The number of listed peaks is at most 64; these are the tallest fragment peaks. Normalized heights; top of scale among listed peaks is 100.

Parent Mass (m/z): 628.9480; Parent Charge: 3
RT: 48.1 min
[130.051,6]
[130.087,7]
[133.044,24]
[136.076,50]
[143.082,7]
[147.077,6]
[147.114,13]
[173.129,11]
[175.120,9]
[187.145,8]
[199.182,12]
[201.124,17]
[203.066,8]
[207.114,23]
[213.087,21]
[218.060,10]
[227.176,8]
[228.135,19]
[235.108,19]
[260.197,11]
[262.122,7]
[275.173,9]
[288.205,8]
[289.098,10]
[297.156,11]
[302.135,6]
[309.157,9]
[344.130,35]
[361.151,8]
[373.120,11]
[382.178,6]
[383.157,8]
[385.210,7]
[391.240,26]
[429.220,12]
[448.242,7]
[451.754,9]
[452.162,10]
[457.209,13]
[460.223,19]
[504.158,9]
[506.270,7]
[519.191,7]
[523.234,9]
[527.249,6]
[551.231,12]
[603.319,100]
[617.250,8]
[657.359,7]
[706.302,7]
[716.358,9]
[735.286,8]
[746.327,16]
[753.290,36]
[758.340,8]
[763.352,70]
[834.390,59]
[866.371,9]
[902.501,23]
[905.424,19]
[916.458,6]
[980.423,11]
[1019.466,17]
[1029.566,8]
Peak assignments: 147.114 [y1], 260.197 [y2], 391.240 [y3], 506.270 [y4], 603.319 [y5], 763.352 [y6], 382.178 [y6++], 834.390 [y7], 905.424 [y8], 1019.466 [y9], 235.108 [b2], 452.162 [b4], 551.231 [b5], 753.290 [b7], 866.371 [b8], 980.423 [b9], 130.087 [y1-NH3], 746.327 [y6-NH3], 735.286 [b7-H2O], 207.114 [a2], 523.234 [a5], 143.082 [internal AA], 203.066 [internal SD], 213.087 [internal PD], 218.060 [internal GC(+57.02)], 228.135 [internal LN], 289.098 [internal AGC(+57.02)], 302.135 [internal VSD], 344.130 [internal PDM], 373.120 [internal C(+57.02)PD], 504.158 [internal C(+57.02)PDM], 133.044 [imm C(cam)], 136.076 [imm Y]
Candidates:
1. YAGC(+57.02)VSDLNAAC(+57.02)PDMLK, probability 0.99
PTMs: carbamidomethylation on C4 and carbamidomethylation on C12
Molecular formula: C78H125N21O27S3
Calculated monoisotopic mass: 1883.8216 Da
Intensity explained: 70%
Bonds covered: 13 of 16
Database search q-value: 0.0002
Stretches of unproven order: Y1-A2, G3-C4, S6-D7

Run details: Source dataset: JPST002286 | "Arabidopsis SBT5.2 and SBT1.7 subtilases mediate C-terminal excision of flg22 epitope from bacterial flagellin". Recorded for this sample: organism: Arabidopsis thaliana; strain: Columbia; material: submerged culture medium; genotype: wild type; medium: B5 liquid medium with 1% sucrose; extract: Lys-C/trypsin digest. The peptides result from digestion with trypsin. The mass spectrometer used was Q Exactive, with HCD as the fragmentation method.